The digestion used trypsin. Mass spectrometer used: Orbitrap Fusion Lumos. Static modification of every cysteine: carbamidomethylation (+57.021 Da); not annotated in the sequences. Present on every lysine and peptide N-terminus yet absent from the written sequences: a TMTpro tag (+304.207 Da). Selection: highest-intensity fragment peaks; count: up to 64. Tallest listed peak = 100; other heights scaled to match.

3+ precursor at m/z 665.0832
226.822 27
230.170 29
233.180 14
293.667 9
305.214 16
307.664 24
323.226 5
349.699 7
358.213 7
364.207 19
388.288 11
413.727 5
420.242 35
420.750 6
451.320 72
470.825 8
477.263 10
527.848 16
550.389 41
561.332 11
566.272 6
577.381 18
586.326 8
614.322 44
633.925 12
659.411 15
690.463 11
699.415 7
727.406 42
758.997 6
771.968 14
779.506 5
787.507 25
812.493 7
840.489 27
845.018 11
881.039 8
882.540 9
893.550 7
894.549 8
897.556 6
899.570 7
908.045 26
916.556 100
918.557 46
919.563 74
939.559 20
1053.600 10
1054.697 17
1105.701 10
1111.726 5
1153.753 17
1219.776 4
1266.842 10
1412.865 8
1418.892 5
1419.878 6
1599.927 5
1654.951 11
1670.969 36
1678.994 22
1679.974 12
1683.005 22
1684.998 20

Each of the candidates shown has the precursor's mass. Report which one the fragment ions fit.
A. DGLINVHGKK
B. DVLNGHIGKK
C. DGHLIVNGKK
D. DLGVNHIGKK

Final answer: C, DGHLIVNGKK. b and y ions matched in the spectrum: 9 for A, 6 for B, 22 for C and 6 for D.

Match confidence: 99%
Assignments: tag ion = 305.21, b(3)++ = 307.66, b(4)++ = 364.21, b(1) = 420.24, b(5)++ = 420.75, y(1) = 451.32, y(3)++ = 470.83, b(2) = 477.26, y(4)++ = 527.85, y(5)++ = 577.38, a(3) = 586.33, b(3) = 614.32, y(6)++ = 633.93, precursor-NH3+++ = 659.41, y(7)++ = 690.46, a(4) = 699.42, b(4) = 727.41, y(8)++ = 759.00, b(9)++ = 771.97, y(9)++ = 787.51, a(5) = 812.49, b(5) = 840.49, b(6) = 939.56, b(7) = 1053.60, y(4) = 1054.70, y(5) = 1153.75, y(6) = 1266.84